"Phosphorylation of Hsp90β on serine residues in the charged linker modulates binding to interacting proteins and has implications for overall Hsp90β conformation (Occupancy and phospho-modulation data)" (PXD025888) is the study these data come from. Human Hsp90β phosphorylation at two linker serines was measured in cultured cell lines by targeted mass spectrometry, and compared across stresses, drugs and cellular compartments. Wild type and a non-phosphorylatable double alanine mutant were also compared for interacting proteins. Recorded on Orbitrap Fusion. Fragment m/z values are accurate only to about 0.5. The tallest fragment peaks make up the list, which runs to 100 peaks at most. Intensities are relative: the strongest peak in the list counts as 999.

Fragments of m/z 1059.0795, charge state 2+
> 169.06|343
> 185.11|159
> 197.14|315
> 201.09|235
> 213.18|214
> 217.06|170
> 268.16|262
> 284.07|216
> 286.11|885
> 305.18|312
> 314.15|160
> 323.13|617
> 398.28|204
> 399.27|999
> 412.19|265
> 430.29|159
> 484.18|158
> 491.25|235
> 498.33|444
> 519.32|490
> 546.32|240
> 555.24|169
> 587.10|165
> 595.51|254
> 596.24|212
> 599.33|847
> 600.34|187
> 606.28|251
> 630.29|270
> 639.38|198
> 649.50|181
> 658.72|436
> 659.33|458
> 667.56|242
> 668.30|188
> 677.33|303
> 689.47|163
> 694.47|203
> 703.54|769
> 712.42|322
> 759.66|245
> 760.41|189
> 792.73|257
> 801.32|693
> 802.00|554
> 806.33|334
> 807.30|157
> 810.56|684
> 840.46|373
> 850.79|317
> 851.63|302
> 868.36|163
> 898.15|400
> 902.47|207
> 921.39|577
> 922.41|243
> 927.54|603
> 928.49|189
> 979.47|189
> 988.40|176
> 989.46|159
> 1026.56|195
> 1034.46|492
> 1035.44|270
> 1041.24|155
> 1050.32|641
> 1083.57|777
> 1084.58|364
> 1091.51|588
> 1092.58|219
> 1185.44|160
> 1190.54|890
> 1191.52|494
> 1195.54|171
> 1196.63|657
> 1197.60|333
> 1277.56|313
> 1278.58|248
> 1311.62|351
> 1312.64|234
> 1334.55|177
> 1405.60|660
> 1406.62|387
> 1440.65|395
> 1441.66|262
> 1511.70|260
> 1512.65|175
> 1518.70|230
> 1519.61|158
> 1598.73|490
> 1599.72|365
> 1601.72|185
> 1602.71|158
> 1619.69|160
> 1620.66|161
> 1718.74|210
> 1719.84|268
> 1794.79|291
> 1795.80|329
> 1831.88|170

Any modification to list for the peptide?
Yes, report a heavy SILAC label on K1 and a heavy SILAC label on K21.

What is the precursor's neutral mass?
2116.144 Da, calculated as (m/z − 1.00728) × 2.

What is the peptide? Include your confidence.
K(+8.01)GEPVSAEDLGVSGALTVLMK(+8.01)
Match probability: 99%

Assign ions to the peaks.
y2-H2O = 268.16, y2 = 286.11, b3-H2O = 305.18, b3 = 323.13, y3 = 399.27, a5 = 491.25, y4 = 498.33, b5 = 519.32, b11++ = 546.32, y5 = 599.33, y5 isotope = 600.34, b6 = 606.28, b13++ = 639.38, b7-H2O = 659.33, b7 = 677.33, y6-H2O or b15-H2O++ = 694.47, b15++ = 703.54, y6 = 712.42, b8 = 806.33, b8 isotope = 807.30, b17++ = 810.56, y8 = 840.46, y18++ = 898.15, b9 = 921.39, b9 isotope = 922.41, y9 = 927.54, y9 isotope = 928.49, y10 = 1026.56, b10 = 1034.46, b10 isotope = 1035.44, prec-H2O++ = 1050.32, y11 = 1083.57, y11 isotope = 1084.58, b11 = 1091.51, b11 isotope = 1092.58, b12 = 1190.54, b12 isotope = 1191.52, y12 = 1196.63, y12 isotope = 1197.60, b13 = 1277.56, b13 isotope = 1278.58, y13 = 1311.62, y13 isotope = 1312.64, b14 = 1334.55, b15 = 1405.60, b15 isotope = 1406.62, y14 = 1440.65, y14 isotope = 1441.66, y15 = 1511.70, y15 isotope = 1512.65, b16 = 1518.70, b16 isotope = 1519.61, y16 = 1598.73, y16 isotope = 1599.72, b17-H2O = 1601.72, b17 = 1619.69, b17 isotope = 1620.66, b18 = 1718.74, b18 isotope = 1719.84, y18 = 1794.79, y18 isotope = 1795.80, b19 = 1831.88

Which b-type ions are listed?
b3, b5, b6, b7, b8, b9, b10, b11, b12, b13, b14, b15, b16, b17, b18 and b19.

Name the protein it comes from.
C-1-tetrahydrofolate synthase, cytoplasmic (MTHFD1, P11586), residues 596 to 616.